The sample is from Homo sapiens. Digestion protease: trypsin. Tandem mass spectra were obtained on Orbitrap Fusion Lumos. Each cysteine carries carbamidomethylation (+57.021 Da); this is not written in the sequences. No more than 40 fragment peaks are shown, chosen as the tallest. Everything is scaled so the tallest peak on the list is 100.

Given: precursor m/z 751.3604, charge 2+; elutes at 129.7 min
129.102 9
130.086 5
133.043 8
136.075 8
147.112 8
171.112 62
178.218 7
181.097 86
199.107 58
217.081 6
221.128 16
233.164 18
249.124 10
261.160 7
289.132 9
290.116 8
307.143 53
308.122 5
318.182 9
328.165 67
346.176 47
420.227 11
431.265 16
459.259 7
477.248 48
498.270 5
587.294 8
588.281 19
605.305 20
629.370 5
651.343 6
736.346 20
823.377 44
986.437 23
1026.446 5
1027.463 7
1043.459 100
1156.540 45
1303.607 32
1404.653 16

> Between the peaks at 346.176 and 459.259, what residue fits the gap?
The gap comes to 113.083. The residue that fits is leucine or isoleucine (L/I), residue mass 113.084.

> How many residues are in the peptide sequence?
It contains 13 residues.

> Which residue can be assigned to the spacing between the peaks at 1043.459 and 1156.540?
They sit 113.081 apart, and that matches leucine or isoleucine (L/I) (residue mass 113.084).

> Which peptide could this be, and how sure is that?
1. PTFLGYSMQGLCK, 0.99

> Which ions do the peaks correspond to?
129.102 -> y1-H2O; 130.086 -> y1-NH3; 133.043 -> C(cam) immonium; 136.075 -> Y immonium; 147.112 -> y1; 171.112 -> a2; 181.097 -> b2-H2O; 199.107 -> b2; 221.128 -> TF-CO internal; 233.164 -> FL-CO internal; 249.124 -> TF internal; 261.160 -> FL internal; 289.132 -> y2-H2O; 290.116 -> y2-NH3; 307.143 -> y2; 308.122 -> GYS internal; 318.182 -> a3; 328.165 -> b3-H2O; 346.176 -> b3; 420.227 -> y3; 431.265 -> a4; 459.259 -> b4; 477.248 -> y4; 498.270 -> b5-H2O; 588.281 -> y5-NH3; 605.305 -> y5; 736.346 -> y6; 823.377 -> y7; 986.437 -> y8; 1026.446 -> y9-NH3; 1043.459 -> y9; 1156.540 -> y10; 1303.607 -> y11; 1404.653 -> y12

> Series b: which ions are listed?
b2, b3 and b4.

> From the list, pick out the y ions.
y1, y2, y3, y4, y5, y6, y7, y8, y9, y10, y11 and y12.